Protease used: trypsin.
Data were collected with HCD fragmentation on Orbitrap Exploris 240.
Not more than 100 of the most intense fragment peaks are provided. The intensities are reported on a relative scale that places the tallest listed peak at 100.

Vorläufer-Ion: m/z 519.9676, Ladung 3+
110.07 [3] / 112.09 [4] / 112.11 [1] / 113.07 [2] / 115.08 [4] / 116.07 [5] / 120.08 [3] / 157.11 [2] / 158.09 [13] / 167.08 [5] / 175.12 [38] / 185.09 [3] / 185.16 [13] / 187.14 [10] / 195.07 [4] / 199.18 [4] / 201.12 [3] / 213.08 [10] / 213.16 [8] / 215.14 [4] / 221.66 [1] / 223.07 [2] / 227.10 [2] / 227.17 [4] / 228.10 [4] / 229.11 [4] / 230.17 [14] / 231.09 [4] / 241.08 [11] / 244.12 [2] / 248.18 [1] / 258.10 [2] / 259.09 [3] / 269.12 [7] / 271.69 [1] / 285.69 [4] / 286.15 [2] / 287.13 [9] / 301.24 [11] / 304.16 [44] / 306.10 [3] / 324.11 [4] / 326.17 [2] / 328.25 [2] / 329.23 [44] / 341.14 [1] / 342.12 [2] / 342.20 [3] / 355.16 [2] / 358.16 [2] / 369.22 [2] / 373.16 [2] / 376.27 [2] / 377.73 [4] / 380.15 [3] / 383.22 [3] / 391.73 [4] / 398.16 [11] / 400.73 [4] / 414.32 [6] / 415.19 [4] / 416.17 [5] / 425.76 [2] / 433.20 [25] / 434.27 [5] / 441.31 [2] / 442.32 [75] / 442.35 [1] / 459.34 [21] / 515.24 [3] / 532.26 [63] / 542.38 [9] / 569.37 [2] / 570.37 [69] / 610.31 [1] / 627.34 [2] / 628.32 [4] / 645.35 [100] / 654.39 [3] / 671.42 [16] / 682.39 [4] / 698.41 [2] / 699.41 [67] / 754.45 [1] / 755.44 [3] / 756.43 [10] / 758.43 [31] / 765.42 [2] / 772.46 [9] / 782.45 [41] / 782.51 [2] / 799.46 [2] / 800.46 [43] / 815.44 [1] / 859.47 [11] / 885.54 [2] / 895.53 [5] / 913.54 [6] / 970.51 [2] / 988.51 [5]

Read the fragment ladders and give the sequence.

A precursor at m/z 519.9676 with charge 3+ means a neutral mass of 1556.881 Da.

The y ladder begins at 19.018 (water plus a proton) and is read from the C-terminus:
y1 175.12: +156.10 = R
y2 304.16: +129.04 = E
y3 433.20: +129.04 = E
y4 532.26: +99.06 = V
y5 645.35: +113.09 = L/I
y6 758.43: +113.08 = L/I
y7 859.47: +101.04 = T
y8 988.51: +129.04 = E
Step from the final y ion to the whole peptide (MH+): 569.38 = a gap, not read here

b series from the N-terminal end, starting value H+ (1.007):
b1 329.23: +328.22 = V with the terminal +229.16
b2 442.32: +113.09 = L/I
b3 570.37: +128.05 = Q
b4 699.41: +129.04 = E
b5 800.46: +101.05 = T
b6 913.54: +113.08 = L/I

The sequence assigned to this spectrum is [TMT6plex]-VLQETILVEER, and its computed mass is 1556.898 Da. Telling L from I takes more than these masses.

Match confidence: 99%
Interpreted peaks: y5 (645.35), b2 (442.32), b3 (570.37), b4 (699.41), y4 (532.26), y2 (304.16), b1 (329.23), b5 (800.46), b5-H2O (782.45), y1 (175.12), y6 (758.43), y3 (433.20), a4 (671.42), whole tag (230.17), y1-NH3 (158.09), int LV-CO (185.16), y7 (859.47), a1 (301.24), int EE-H2O (241.08), int TI-CO (187.14), int ET-H2O (213.08), y2-NH3 (287.13), a3 (542.38), a5 (772.46), int LV (213.16), b6 (913.54), a2 (414.32), y3-NH3 (416.17), b6-H2O (895.53), y8 (988.51), int VE (229.11), b4-NH3 (682.39), int IL-CO (199.18), int ET (231.09), imm R-NH3 (112.09), int TI (215.14), y5-NH3 (628.32), y3-H2O (415.19), int IL (227.17), int EE (259.09), y4-NH3 (515.24), int VE-CO (201.12), int LVE (342.20), y2-H2O (286.15), y8-H2O (970.51), y1-H2O (157.11), int VEE (358.16), a6 (885.54), y5-H2O (627.34), int QE (258.10)